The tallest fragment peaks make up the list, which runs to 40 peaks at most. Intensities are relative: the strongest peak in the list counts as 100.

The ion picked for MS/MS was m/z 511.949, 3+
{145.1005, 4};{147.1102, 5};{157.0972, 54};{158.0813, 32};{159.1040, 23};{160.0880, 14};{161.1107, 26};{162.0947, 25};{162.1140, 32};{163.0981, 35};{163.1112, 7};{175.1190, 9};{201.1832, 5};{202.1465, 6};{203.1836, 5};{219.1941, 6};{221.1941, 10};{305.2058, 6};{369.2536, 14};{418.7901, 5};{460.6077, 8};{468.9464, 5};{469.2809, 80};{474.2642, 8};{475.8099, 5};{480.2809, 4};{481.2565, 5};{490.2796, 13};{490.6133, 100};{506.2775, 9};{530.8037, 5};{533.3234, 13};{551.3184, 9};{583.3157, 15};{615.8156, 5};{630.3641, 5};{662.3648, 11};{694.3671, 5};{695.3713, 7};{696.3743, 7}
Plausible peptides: unknown

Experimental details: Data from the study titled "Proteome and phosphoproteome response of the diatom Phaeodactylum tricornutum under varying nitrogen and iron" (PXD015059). Species of origin: Phaeodactylum tricornutum. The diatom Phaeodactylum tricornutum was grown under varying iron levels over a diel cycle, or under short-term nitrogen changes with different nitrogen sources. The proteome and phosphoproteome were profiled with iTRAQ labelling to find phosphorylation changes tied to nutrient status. Instrument for these spectra: LTQ Orbitrap Velos.